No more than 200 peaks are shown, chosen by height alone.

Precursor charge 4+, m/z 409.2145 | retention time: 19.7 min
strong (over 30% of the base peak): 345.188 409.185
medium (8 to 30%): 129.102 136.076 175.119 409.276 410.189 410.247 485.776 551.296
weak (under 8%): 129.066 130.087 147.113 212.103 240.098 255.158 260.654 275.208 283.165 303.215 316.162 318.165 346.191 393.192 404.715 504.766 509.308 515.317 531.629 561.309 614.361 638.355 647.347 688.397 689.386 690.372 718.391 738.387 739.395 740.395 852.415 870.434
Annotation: immonium Y 136.076; y_1 175.119; b_2-NH3 240.098; y_2 303.215; y_5(2+) 345.188; p-H2O(4+) 404.715; y_7(2+) 504.766; y_8(2+) 561.309
Possible peptides:
* QQQQLRYEQEKR [probable, 90%]
Calculated monoisotopic mass: 1632.8332 Da
Intensity explained: 31%
Backbone bonds with an ion: 5 of 11
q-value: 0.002
Protein match: SAFB-like transcription modulator (Sltm, Q8CH25)
Residues: 711-722
Organism: Mus musculus
Measured neutral mass: 1632.829 Da

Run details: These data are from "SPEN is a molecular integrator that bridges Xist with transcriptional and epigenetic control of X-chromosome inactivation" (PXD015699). Sample origin: Mus musculus. Sample details: material: nuclear extract; extract: GFP-trap immunoprecipitate. Enzyme used for proteolysis: trypsin. Instrument: Q Exactive HF-X (fragmentation by HCD).